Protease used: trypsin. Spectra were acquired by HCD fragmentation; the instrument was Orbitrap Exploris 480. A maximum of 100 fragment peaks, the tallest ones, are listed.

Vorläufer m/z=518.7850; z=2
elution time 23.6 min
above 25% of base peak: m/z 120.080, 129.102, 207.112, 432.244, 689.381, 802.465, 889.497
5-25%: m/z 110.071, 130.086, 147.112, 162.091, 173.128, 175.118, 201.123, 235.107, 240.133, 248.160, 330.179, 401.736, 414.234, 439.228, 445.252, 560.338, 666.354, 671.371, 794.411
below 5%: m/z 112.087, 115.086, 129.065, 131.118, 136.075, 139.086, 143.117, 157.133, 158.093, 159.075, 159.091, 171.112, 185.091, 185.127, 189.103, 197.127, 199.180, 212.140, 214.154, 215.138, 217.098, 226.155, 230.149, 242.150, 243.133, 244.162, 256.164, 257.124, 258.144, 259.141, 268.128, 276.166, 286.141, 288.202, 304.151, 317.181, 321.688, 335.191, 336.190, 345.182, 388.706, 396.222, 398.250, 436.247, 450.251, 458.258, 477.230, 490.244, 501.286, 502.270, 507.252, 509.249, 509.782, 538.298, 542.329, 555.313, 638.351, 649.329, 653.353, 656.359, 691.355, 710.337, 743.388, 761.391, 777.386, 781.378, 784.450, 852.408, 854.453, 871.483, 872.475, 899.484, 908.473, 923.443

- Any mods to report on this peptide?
  No reportable modification.

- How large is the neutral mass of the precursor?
  1035.555 Da, from (m/z − 1.00728) × 2.

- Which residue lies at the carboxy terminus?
  K, that is, lysine.

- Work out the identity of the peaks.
  120.080 -> imm F, 129.102 -> y1-H2O, 130.086 -> y1-NH3, 147.112 -> y1, 173.128 -> int. SL-CO, 185.091 -> int. PS, 201.123 -> int. SL, 207.112 -> a2, 215.138 -> int. LE-CO, 217.098 -> b2-H2O, 226.155 -> int. KP, 230.149 -> y2-H2O, 235.107 -> b2, 240.133 -> int. EK-H2O, 243.133 -> int. LE, 248.160 -> y2, 258.144 -> int. EK, 268.128 -> int. PST-H2O, 286.141 -> int. PST, 317.181 -> y3-H2O, 330.179 -> b3-H2O, 335.191 -> y3, 336.190 -> y6-H2O(2+), 401.736 -> y7(2+), 414.234 -> y4-H2O, 432.244 -> y4, 436.247 -> y8-H2O(2+), 445.252 -> y8(2+), 458.258 -> int. SLEK, 477.230 -> b4, 509.782 -> precursor-H2O(2+), 542.329 -> y5-H2O, 560.338 -> y5, 671.371 -> y6-H2O, 689.381 -> y6, 784.450 -> y7-H2O, 802.465 -> y7, 871.483 -> y8-H2O, 872.475 -> y8-NH3, 889.497 -> y8

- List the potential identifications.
  FSLEKPSTK (confidence 0.99)

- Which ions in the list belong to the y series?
  y1, y2, y3, y4, y5, y6, y7 and y8.